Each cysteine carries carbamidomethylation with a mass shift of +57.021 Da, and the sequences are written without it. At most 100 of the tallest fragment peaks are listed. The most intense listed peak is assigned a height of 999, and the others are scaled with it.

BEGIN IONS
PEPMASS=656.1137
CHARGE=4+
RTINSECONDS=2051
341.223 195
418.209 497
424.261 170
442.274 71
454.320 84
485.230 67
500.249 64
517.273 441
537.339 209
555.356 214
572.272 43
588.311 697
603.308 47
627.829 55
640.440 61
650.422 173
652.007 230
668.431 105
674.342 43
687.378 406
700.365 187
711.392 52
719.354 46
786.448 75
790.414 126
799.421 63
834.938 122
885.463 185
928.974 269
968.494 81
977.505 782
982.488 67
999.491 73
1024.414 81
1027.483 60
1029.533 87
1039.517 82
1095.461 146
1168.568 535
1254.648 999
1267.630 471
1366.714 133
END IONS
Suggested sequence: TLGGILLPSTAQSKPQGGEVVAVGEGR
Certainty: very strong
Molecular formula: C113H193N33O38
Theoretical neutral mass: 2620.4184 Da
Matched intensity: 72%
Cleavages seen: 13 of 26
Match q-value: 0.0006
Protein: 20 kDa chaperonin, chloroplastic (CPN20, O65282)
Taxon: Arabidopsis thaliana
Residues the ladder does not order: T1-L6, Q12-K14, P15-Q16, G17-E19, G24-R27
Annotation:
1254.65	y13
977.51	y20(2+)
588.31	y6
418.21	y4
517.27	y5
687.38	y7
928.97	y19(2+)
652.01	y20(3+)
555.36	b6
537.34	b6-H2O
885.46	y18(2+)
650.42	b7-H2O
424.26	b5-H2O
790.41	y16-H2O(2+)
834.94	y17(2+)
668.43	b7
1029.53	y11
968.49	y20-H2O(2+)
786.45	y8
500.25	y5-NH3
799.42	y16(2+)
640.44	a7
627.83	y13(2+)
572.27	int. PSTAQS

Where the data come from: The sample originates from Arabidopsis thaliana. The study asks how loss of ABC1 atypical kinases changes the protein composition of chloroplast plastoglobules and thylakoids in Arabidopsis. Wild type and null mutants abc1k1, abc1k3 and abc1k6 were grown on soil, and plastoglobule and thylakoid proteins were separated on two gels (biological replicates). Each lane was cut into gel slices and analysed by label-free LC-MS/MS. Conditions of this sample: strain: Col-0; time: 2.5 weeks growth; medium: soil, 16 hour photoperiod. For digestion, trypsin was used. Measured on Q Exactive.